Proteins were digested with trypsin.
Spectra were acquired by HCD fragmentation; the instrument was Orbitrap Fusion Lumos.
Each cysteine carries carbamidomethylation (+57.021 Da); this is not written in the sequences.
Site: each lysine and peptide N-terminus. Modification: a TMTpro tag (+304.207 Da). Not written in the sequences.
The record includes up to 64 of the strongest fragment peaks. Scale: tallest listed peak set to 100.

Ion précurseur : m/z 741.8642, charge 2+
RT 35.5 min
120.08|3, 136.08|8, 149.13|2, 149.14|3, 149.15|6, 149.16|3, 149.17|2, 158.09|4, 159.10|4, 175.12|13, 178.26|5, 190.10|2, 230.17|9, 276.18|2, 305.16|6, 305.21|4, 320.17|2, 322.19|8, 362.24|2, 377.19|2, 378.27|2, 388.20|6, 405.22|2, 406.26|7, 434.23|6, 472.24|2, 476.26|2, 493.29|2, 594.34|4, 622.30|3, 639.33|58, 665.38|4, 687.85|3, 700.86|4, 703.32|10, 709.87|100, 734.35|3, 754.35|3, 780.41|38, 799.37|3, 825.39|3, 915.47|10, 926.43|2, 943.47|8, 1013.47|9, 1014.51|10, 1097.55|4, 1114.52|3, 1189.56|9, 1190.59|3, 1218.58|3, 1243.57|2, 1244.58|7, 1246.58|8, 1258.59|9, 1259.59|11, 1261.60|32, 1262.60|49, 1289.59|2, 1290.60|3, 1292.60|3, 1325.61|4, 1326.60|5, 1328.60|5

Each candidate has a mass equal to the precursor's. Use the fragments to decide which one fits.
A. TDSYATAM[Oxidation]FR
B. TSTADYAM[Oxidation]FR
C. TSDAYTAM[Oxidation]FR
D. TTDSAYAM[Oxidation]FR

Choice B (TSTADYAM[Oxidation]FR).

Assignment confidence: secure, 99%
Annotation:
* 175.12 = y1
* 322.19 = y2
* 703.32 = y5
* 406.26 = b1
* 493.29 = b2
* 594.34 = b3
* 665.38 = b4
* 780.41 = b5
* 943.47 = b6
* 1014.51 = b7
* 158.09 = y1-NH3
* 305.16 = y2-NH3
* 405.22 = y3-CH4SO
* 476.26 = y4-CH4SO
* 639.33 = y5-CH4SO
* 754.35 = y6-CH4SO
* 825.39 = y7-CH4SO
* 926.43 = y8-CH4SO
* 1013.47 = y9-CH4SO
* 1097.55 = b8-CH4SO
* 1290.60 = b9-H2O
* 378.27 = a1
* 915.47 = a6
* 709.87 = prec-CH4SO^2
* 120.08 = Imm-F
* 136.08 = Imm-Y
* 305.21 = intact tag